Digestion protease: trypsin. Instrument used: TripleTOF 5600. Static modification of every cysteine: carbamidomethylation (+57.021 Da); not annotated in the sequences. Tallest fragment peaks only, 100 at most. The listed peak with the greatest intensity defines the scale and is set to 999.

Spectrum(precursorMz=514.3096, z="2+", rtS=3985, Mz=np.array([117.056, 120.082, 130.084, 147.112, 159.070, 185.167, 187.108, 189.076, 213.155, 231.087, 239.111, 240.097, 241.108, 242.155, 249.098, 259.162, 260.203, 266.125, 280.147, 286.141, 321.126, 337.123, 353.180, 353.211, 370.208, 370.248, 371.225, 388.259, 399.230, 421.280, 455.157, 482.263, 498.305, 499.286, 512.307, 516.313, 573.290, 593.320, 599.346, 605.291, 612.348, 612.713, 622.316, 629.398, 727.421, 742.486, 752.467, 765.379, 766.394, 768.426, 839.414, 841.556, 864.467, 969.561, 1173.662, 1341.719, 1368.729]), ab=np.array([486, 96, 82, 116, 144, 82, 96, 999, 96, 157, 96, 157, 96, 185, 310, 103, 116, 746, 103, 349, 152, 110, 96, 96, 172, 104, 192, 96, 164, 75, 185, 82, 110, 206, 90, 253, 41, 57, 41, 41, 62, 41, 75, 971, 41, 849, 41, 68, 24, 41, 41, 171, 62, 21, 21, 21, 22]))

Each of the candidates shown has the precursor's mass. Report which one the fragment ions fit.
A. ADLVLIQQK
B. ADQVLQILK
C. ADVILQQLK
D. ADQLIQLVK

C, namely ADVILQQLK. Matching b and y ions: 7 for A, 4 for B, 11 for C and 3 for D.

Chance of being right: 0.99
Assigned peaks: {"y5": 629.398, "y6": 742.486, "b3": 286.141, "y4": 516.313, "y4-NH3": 499.286, "y3-NH3": 371.225, "int(LQQ)": 370.208, "y7": 841.556, "b4": 399.230, "y1": 147.112, "y4-H2O": 498.305, "y3-H2O": 370.248, "y3": 388.259, "b5": 512.307, "y1-NH3": 130.084, "y7^2+": 421.280, "b8-NH3": 864.467, "b7": 768.426}